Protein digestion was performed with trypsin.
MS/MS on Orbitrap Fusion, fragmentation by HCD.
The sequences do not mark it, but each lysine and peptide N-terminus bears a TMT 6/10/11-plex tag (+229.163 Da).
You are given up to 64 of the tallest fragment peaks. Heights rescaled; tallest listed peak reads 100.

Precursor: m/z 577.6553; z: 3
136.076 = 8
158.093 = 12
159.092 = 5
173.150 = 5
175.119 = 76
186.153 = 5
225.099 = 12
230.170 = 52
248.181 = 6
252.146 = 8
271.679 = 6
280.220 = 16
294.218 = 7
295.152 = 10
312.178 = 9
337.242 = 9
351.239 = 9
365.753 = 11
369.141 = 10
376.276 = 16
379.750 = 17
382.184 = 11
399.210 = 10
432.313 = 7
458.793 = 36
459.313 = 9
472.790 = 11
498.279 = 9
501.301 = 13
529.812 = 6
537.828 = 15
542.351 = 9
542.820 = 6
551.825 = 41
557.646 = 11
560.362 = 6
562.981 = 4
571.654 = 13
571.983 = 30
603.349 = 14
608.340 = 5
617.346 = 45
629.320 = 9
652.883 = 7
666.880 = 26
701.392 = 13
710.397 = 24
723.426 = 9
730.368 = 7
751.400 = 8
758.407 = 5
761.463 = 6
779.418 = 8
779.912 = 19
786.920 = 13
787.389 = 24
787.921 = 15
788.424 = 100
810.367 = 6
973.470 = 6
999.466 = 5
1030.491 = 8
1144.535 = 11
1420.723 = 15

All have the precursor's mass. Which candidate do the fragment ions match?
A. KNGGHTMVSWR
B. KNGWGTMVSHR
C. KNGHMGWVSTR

The answer is KNGWGTMVSHR, option B. Compare the matched b and y ions: 7 for A, 19 for B and 7 for C.

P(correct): 0.99
Labelled peaks: {"175.119": "y1 +R", "312.178": "y2 +H", "399.210": "y3 +S", "498.279": "y4 +V", "629.320": "y5 +M", "730.368": "y6 +T", "787.389": "y7 +G", "973.470": "y8 +W", "1030.491": "y9 +G", "1144.535": "y10 +N", "294.218": "b1(2+) +K", "351.239": "b2(2+) +N", "379.750": "b3(2+) +G", "472.790": "b4(2+) +W", "501.301": "b5(2+) +G", "551.825": "b6(2+) +T", "617.346": "b7(2+) +M", "666.880": "b8(2+) +V", "710.397": "b9(2+) +S", "158.093": "y1-17", "295.152": "y2-17", "382.184": "y3-17", "542.820": "b6-18(2+)", "608.340": "b7-18(2+)", "701.392": "b9-18(2+)", "571.654": "p-18(3+)", "571.983": "p-17(3+)", "225.099": "int(SH)", "159.092": "immonium W", "230.170": "whole tag"}